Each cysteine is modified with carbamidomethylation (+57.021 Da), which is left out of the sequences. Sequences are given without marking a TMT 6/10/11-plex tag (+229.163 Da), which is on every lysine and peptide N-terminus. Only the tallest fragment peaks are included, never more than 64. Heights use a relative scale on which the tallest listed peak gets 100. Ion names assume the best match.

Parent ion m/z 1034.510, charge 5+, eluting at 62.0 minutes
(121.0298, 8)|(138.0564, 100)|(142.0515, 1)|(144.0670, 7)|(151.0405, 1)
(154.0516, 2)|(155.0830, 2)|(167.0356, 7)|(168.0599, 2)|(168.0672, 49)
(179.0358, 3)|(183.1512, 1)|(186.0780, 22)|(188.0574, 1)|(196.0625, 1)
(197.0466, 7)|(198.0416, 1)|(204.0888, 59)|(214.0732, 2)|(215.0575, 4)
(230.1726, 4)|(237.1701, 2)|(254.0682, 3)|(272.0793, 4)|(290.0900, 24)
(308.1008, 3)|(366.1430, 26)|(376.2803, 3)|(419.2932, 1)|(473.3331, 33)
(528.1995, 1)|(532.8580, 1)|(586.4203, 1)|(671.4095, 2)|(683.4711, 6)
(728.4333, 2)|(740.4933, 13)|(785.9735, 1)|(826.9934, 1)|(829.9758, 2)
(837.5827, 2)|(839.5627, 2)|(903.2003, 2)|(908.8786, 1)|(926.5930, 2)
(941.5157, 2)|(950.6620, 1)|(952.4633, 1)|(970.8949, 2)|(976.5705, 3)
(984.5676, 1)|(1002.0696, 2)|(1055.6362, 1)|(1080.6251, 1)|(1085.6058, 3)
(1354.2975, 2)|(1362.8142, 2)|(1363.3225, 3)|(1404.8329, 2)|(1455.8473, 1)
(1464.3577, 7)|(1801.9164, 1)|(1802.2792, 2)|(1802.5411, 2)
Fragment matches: HexNAc fragment oxonium = 138.0564 | HexNAc fragment oxonium = 144.0670 | int GP = 155.0830 | HexNAc-2H2O oxonium = 168.0672 | HexNAc-H2O oxonium = 186.0780 | HexNAc oxonium = 204.0888 | intact tag = 230.1726 | y2^2 = 237.1701 | HexHexNAc oxonium = 366.1430 | y1 = 376.2803 | b3^2 = 419.2932 | y2 = 473.3331 | Hex2HexNAc oxonium = 528.1995 | b5^2 = 532.8580 | y3 = 586.4203 | b7^2 = 671.4095 | y4 = 683.4711 | b8^2 = 728.4333 | y5 = 740.4933 | b10-NH3^2 = 826.9934 | b3 = 837.5827 | y6 = 839.5627 | Y0^3 = 908.8786 | y7 = 926.5930 | b4 = 950.6620 | Y1^3 = 976.5705 | b13-NH3^2 = 984.5676 | y8 = 1055.6362 | Y0^2 = 1362.8142 | Y0^2+i = 1363.3225 | b8 = 1455.8473 | Y1^2 = 1464.3577
Potential peptides:
1) KLHINYNNLTESVGPLPK plus an N-glycan near 2442 Da; its composition is open, taking the precursor as the M+2 isotope peak | highly likely
Measured neutral mass: 5167.514 Da

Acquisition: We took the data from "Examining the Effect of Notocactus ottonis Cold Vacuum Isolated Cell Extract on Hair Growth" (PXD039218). Skin proteins extracted, FASP trypsin digestion, TMT 10-plex labelling, basic pH reversed-phase stage-tip fractionation into 12 fractions, LC-MS/MS on Q Exactive. Digestion enzyme: trypsin. Instrument used: Q Exactive. Fragmentation used: HCD.